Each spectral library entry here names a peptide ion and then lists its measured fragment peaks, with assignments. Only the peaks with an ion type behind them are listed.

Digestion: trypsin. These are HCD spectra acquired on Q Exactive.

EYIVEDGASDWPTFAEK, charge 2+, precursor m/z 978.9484
[136.076, 11] = imm(Y)
[147.113, 8] = y1
[159.092, 5] = imm(W)
[185.165, 12] = IV-CO internal
[201.123, 7] = VE-CO internal
[213.160, 10] = IV internal
[219.113, 5] = FA internal
[229.118, 11] = VE internal
[244.093, 3] = DGA internal
[258.145, 6] = y2-H2O
[265.119, 41] = a2
[275.103, 14] = b2-H2O
[276.156, 7] = y2
[277.156, 5] = YI internal
[293.113, 100] = b2
[302.097, 4] = EDG internal
[342.204, 5] = IVE internal
[344.145, 7] = VED internal
[347.194, 18] = y3
[388.187, 32] = b3-H2O
[406.198, 55] = b3
[417.213, 4] = PTFA internal
[457.230, 4] = IVED internal
[477.273, 5] = a4
[487.257, 11] = b4-H2O
[494.262, 11] = y4
[505.267, 12] = b4
[546.257, 7] = PTFAE internal
[595.309, 6] = y5
[616.297, 4] = b5-H2O
[634.310, 5] = b5
[674.357, 6] = y6-H2O
[692.362, 82] = y6
[749.339, 4] = b6
[877.394, 6] = b8
[878.441, 40] = y7
[993.471, 13] = y8
[1079.458, 3] = b10
[1080.500, 37] = y9
[1151.535, 11] = y10
[1208.560, 33] = y11
[1305.580, 3] = y12-H2O
[1306.568, 3] = y12-NH3
[1323.587, 37] = y12
[1434.620, 10] = y13-H2O
[1452.630, 43] = y13
[1551.699, 28] = y14
[1664.788, 4] = y15
How sure: 0.99

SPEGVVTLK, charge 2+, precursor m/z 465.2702
[70.066, 59] = imm(P)
[72.082, 17] = imm(V)
[74.061, 6] = imm(T)
[84.045, 7] = imm(E-H2O)
[84.082, 18] = imm(K-NH3)
[86.097, 46] = imm(L/I)
[101.108, 2] = imm(K)
[102.056, 10] = imm(E)
[129.102, 27] = y1-H2O
[130.087, 10] = y1-NH3
[147.113, 32] = y1
[157.097, 50] = a2
[167.082, 3] = b2-H2O
[183.113, 1] = VT-H2O internal
[185.092, 39] = b2
[199.108, 12] = PE-CO internal
[201.123, 10] = VT internal
[227.103, 9] = PE internal
[242.185, 1] = y2-H2O
[260.197, 10] = y2
[296.125, 5] = b3-H2O
[314.134, 8] = b3
[361.244, 15] = y3
[371.157, 2] = b4
[383.192, 2] = PEGV internal
[412.750, 7] = y8-H2O 2+
[421.753, 100] = y8 2+
[460.311, 9] = y4
[482.262, 3] = PEGVV internal
[559.383, 5] = y5
[569.292, 3] = b6
[616.404, 35] = y6
[652.328, 2] = b7-H2O
[727.439, 8] = y7-H2O
[745.445, 38] = y7
[842.497, 2] = y8
How sure: 0.99